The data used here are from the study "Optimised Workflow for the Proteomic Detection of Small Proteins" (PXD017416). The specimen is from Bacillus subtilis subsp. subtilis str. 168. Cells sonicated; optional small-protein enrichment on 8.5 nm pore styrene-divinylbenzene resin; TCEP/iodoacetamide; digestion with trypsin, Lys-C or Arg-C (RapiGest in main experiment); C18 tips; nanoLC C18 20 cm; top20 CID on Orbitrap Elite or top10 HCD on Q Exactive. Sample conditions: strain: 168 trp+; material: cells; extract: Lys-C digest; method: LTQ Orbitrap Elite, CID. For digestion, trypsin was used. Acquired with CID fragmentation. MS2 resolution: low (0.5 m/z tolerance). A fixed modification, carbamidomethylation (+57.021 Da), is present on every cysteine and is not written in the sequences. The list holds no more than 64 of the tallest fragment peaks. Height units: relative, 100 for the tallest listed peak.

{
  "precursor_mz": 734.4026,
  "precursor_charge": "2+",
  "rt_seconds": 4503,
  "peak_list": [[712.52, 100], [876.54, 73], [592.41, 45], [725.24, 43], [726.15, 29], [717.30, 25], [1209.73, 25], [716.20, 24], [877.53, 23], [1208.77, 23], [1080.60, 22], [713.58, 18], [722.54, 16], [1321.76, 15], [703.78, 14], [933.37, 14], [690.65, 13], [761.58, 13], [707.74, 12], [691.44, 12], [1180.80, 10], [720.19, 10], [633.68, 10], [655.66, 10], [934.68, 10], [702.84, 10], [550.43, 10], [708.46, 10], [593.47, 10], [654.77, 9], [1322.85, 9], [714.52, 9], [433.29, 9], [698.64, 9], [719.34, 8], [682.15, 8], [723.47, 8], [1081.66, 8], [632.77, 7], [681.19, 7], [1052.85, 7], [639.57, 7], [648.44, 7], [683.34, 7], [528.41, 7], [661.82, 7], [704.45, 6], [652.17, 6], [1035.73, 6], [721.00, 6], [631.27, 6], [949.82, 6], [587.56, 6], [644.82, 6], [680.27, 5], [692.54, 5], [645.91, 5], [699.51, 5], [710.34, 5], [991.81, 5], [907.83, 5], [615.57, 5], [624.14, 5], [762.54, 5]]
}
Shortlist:
1. RYLSQIDGFQLK [0.99]
Modifications: none | Formula: C67H106N18O19 | Explained intensity: 36% | Backbone bonds with an ion: 7 of 11 | Protein match: Transcriptional regulatory protein MalR (malR, O05251)
Peaks accounted for: b7 876.54 | y5 592.41 | p-H2O²⁺ 725.24 | b7 isotope 877.53 | b10 1208.77 | b9 1080.60 | b11 1321.76 | b6 761.58 | y5 isotope 593.47 | b11 isotope 1322.85 | b3 433.29 | b9 isotope 1081.66 | b5 648.44 | y9 1035.73 | b5-NH3 631.27 | b6 isotope 762.54